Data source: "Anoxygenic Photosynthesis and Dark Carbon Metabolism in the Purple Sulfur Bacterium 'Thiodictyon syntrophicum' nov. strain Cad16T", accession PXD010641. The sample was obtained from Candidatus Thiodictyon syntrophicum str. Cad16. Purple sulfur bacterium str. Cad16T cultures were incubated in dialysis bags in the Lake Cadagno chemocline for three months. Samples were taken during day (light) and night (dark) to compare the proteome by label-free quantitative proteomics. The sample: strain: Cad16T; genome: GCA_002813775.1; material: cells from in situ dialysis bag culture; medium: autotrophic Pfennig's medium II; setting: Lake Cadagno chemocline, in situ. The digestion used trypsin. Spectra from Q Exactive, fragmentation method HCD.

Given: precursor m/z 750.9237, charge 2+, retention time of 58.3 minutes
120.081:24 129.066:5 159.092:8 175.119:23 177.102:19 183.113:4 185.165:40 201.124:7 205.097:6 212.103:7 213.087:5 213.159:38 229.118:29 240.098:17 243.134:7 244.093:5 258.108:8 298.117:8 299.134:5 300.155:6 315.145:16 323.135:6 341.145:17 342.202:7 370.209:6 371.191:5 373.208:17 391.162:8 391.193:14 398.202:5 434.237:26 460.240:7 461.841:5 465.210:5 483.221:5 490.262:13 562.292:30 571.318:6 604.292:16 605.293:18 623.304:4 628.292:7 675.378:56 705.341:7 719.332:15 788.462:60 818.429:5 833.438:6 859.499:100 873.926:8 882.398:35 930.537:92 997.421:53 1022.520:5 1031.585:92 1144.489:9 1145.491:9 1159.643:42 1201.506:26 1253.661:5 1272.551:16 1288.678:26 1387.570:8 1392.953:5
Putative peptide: VLEQTAALLQTSAR (almost certain, 99%)
Formula: C64H113N19O22
Theoretical neutral mass: 1499.8308 Da
Explained intensity: 56%
Bond coverage: 10 of 13
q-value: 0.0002
Measured neutral mass: 1499.833 Da
Peaks accounted for:
120.081 24 ?
129.066 5 ?
159.092 8 ?
175.119 23 y1
177.102 19 ?
183.113 4 ?
185.165 40 a2
201.124 7 ?
205.097 6 ?
212.103 7 ?
213.087 5 ?
213.159 38 b2
229.118 29 ?
240.098 17 EQ-H2O internal
243.134 7 LE internal
244.093 5 ?
258.108 8 EQ internal
298.117 8 ?
299.134 5 ?
300.155 6 ?
315.145 16 ?
323.135 6 ?
341.145 17 ?
342.202 7 b3
370.209 6 ?
371.191 5 LEQ internal
373.208 17 ?
391.162 8 ?
391.193 14 ?
398.202 5 ?
434.237 26 y4
460.240 7 ?
461.841 5 ?
465.210 5 ?
483.221 5 ?
490.262 13 ?
562.292 30 y5
571.318 6 ?
604.292 16 ?
605.293 18 ?
623.304 4 ?
628.292 7 ?
675.378 56 y6
705.341 7 ?
719.332 15 ?
788.462 60 y7
818.429 5 ?
833.438 6 ?
859.499 100 y8
873.926 8 ?
882.398 35 ?
930.537 92 y9
997.421 53 ?
1022.520 5 ?
1031.585 92 y10
1144.489 9 ?
1145.491 9 ?
1159.643 42 y11
1201.506 26 ?
1253.661 5 ?
1272.551 16 ?
1288.678 26 y12
1387.570 8 ?
1392.953 5 ?
Another precursor seems to contribute: IDAGFDYNDVTDR [z=2] - b2 229.118, b3 300.155, y3 391.193, y4 490.262, y5 605.293, y6 719.332, y7 882.398, y8 997.421, y9 1144.489, y10 1201.506, y11 1272.551, y12 1387.570